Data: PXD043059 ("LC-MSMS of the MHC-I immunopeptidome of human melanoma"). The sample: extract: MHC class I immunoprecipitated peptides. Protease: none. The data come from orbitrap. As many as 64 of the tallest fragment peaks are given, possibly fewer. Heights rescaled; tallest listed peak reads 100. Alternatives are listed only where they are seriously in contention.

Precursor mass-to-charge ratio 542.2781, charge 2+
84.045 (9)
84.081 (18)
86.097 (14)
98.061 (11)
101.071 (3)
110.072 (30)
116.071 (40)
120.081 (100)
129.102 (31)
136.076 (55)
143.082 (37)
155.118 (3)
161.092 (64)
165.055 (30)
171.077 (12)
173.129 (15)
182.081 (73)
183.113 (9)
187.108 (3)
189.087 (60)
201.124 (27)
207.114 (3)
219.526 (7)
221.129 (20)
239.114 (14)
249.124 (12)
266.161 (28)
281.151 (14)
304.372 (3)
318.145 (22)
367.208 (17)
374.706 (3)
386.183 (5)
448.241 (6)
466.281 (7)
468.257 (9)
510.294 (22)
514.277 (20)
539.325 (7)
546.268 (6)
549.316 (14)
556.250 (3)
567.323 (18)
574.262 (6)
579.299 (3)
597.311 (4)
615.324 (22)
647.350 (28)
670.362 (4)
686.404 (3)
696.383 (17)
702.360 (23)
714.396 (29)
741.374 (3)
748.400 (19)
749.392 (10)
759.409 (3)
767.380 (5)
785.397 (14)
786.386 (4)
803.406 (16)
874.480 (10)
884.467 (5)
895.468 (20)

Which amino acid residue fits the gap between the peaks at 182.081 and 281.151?
Gap: 99.070 | Match: valine (V) | Residue mass: 99.068

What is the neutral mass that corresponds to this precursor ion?
With 1.00728 as the proton mass, (m/z − 1.00728) × 2 = 1082.542 Da.

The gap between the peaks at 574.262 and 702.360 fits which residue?
The spacing of 128.098 matches lysine (K), whose residue mass is 128.095.

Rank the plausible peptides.
1) STFTHKTVY - 99%

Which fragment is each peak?
immonium K-NH3 (84.081), immonium H (110.072), immonium F (120.081), immonium Y (136.076), a(2) (161.092), b(2)-H2O (171.077), int TV-CO (173.129), y(1) (182.081), int TV-H2O (183.113), b(2) (189.087), int TV (201.124), int TF-CO (221.129), int TH (239.114), int TF (249.124), int HK (266.161), y(2) (281.151), b(3)-H2O (318.145), int THK (367.208), y(6)(2+) (374.706), int FTH (386.183), y(7)(2+) (448.241), int HKTV (466.281), int THKT (468.257), y(4) (510.294), int FTHK (514.277), a(5) (546.268), b(5)-H2O (556.250), b(5) (574.262), y(5) (647.350), b(6) (702.360), y(6) (748.400), b(7)-H2O (785.397), b(7)-NH3 (786.386), b(7) (803.406), b(8)-H2O (884.467), y(7) (895.468)

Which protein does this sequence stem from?
Transmembrane emp24 domain-containing protein 7 (TMED7, Q9Y3B3), residues 115 to 123.

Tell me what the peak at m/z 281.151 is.
The peak at m/z 281.151 is the ion y(2), which here means the last 2 residues (VY), charge 1+.

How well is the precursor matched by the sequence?
The computed m/z is 542.2771; the error is therefore +1.8 ppm.

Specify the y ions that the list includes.
y1, y2, y4, y5, y6 and y7.